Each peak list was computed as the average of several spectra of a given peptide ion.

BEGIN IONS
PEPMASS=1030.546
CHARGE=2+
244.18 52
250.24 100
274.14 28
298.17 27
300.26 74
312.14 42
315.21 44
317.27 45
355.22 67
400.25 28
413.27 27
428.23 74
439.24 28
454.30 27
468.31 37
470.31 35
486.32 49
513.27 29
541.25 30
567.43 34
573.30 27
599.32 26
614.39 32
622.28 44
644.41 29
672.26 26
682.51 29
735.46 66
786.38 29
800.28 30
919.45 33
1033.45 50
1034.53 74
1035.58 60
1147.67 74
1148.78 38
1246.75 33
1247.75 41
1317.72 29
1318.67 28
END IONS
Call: IADQISDAVLDAIL(+6)EQDPK
P(correct): 99%
Next best: n/a
Mods: a heavy SILAC label on L14
Intensity explained: 46%
Fragment ions: 244.18 [y2], 735.46 [y6], 919.45 [y8], 1034.53 [y9], 1147.67 [y10], 1246.75 [y11], 1317.72 [y12], 300.26 [b3], 428.23 [b4], 541.25 [b5], 599.32 [y5-NH3], 400.25 [a4], 513.27 [a5], 786.38 [a8], 1035.58 [y9 13C], 1148.78 [y10 13C], 1318.67 [y12 13C]

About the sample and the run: The sample analysed here came from Escherichia coli. Fragmentation method: HCD. Expect fragment mass errors of up to 0.5 m/z.